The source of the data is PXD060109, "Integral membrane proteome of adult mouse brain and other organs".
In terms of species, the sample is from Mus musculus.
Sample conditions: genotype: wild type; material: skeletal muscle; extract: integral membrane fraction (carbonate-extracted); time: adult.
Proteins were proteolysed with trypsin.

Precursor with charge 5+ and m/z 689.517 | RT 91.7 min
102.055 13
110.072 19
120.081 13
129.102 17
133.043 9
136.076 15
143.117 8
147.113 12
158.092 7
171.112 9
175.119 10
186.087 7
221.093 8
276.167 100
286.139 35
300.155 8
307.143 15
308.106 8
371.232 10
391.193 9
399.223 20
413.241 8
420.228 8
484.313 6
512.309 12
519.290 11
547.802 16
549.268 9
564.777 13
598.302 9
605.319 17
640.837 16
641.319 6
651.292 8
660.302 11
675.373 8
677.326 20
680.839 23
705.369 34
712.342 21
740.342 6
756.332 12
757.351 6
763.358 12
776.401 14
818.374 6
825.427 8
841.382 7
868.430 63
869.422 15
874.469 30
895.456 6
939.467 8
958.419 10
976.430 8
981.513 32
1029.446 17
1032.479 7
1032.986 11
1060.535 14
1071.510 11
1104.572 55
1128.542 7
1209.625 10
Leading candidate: ESEKENYLSEHC[Carbamidomethyl]PPLHIPGSM[Oxidation]SEVQELC[Carbamidomethyl]K
Conf.: strong
Molecular formula: C145H227N39O52S3 | Theoretical neutral mass: 3442.5479 Da | Bonds covered: 7 of 28 | Protein match: Troponin I, fast skeletal muscle (Tnni2, P13412) | Residues whose order the peaks leave open: E1-I17, P18-E23
Fragment matches:
102.055 a1
110.072 H immonium
129.102 y1-H2O
133.043 C(cam) immonium
136.076 Y immonium
147.113 y1
307.143 y2
420.228 y3
549.268 y4
660.302 y5-NH3
677.326 y5
776.401 y6
976.430 b8-NH3
1032.479 b17 2+
1032.986 b17 2+ M+1
Apparently also in the isolation window: VADLLYWKDTR [z=2] - b2 171.112, y1 175.119, y2 276.167, b3 286.139, y3 391.193, b4 399.223, b5 512.309, y4 519.290, b6 675.373, y5 705.369, y6 868.430, y7 981.513, b9 1104.572, y9 1209.625